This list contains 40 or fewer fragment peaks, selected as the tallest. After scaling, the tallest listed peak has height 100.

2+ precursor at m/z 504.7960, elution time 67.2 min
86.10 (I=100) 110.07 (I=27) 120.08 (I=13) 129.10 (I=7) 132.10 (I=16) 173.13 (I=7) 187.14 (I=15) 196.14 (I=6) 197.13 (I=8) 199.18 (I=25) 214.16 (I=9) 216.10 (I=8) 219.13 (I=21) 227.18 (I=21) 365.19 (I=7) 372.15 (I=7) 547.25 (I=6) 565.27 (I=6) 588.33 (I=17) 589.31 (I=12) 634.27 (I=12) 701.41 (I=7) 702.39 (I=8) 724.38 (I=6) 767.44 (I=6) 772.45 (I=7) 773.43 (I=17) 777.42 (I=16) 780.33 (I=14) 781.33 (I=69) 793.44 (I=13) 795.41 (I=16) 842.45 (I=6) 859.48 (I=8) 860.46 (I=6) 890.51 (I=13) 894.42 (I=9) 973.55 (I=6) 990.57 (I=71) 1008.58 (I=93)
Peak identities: 132.10 is y1; 219.13 is y2; 767.44 is y7; 588.33 is b5-H2O; 589.31 is b5-NH3; 701.41 is b6-H2O; 702.39 is b6-NH3; 772.45 is b7-H2O; 773.43 is b7-NH3; 859.48 is b8-H2O; 860.46 is b8-NH3; 214.16 is a2; 1008.58 is precursor; 365.19 is LNH internal; 86.10 is immonium L/I; 110.07 is immonium H
Best hit: QLLNHIASL
Chance of being right: 90%
Next best: none
Chemical formula: C45H77N13O13
Theoretical neutral mass: 1007.5764 Da
Precursor mass error: +1.1 ppm
Explained intensity: 49%
Cleavages seen: 3 of 8
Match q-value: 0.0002

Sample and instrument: The sample comes from Homo sapiens. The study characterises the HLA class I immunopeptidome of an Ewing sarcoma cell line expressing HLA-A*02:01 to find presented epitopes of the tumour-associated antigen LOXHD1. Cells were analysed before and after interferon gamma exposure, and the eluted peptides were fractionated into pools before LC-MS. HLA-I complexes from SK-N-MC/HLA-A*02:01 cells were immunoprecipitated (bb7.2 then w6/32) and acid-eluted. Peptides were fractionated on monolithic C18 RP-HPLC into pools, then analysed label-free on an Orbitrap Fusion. Recorded for this sample: run type: fraction series; strain: SK-N-MC expressing HLA-A*02:01; material: cells; health: Ewing sarcoma; treatment: untreated; extract: HLA class I peptides (bb7.2 immunoprecipitation); fraction: 4. Protease treatment was omitted before the peptides were measured. The instrument was Orbitrap Fusion.